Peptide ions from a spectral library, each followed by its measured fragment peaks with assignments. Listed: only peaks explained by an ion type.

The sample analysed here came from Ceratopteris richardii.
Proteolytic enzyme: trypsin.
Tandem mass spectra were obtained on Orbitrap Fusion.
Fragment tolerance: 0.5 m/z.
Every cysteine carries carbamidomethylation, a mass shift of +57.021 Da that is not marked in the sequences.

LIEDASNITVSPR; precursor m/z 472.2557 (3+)
1) 957.4  4 b9
2) 857.4  10 b8 13C
3) 856.3  23 b8
4) 744.3  20 b7 13C
5) 743.3  47 b7
6) 725.3  6 b7-H2O
7) 594.9  26 y11^2
8) 572.4  7 b11^2
9) 560.3  26 y5 13C
10) 559.3  100 y5
11) 528.9  9 b10^2
12) 519.9  50 b10-H2O^2
13) 479.2  9 b9^2
14) 459.3  21 y4 13C
15) 458.2  60 y4
16) 428.8  68 b8^2
17) 363.1  4 b7-H2O^2
18) 360.2  9 y3 13C
19) 359.2  51 y3
20) 336.8  4 y6^2
21) 280.2  21 y5^2
22) 272.1  4 y2
23) 229.7  5 y4^2
24) 227.1  11 b2
Est. probability: 0.99

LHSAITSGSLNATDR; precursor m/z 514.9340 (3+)
1) 967.6  6 b10
2) 855.5  5 b9 13C
3) 854.4  10 b9
4) 776.4  5 y7
5) 689.3  8 y6
6) 603.4  9 y12^2
7) 577.3  35 y5 13C
8) 576.4  100 y5
9) 567.9  17 y11^2 or b12-H2O^2
10) 541.2  14 b11^2
11) 484.4  37 b10^2
12) 475.3  74 b10-H2O^2
13) 463.1  6 y4 13C
14) 462.2  25 y4
15) 427.9  15 b9^2
16) 417.2  6 y8^2
17) 391.2  19 y3
18) 388.6  5 y7^2
19) 345.2  13 y6^2
20) 251.2  5 b2
Est. probability: 0.99

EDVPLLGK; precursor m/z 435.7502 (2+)
1) 650.4  9 b6-H2O 13C
2) 649.4  22 b6-H2O
3) 626.4  3 y6
4) 537.4  3 b5-H2O 13C
5) 536.3  11 b5-H2O
6) 528.4  23 y5 13C
7) 527.4  65 y5
8) 426.5  100 p-H2O^2
9) 344.1  3 b3
10) 326.1  29 b3-H2O
11) 317.3  7 y3
12) 264.3  12 y5^2
13) 245.0  3 b2
14) 204.1  13 y2
Est. probability: 0.99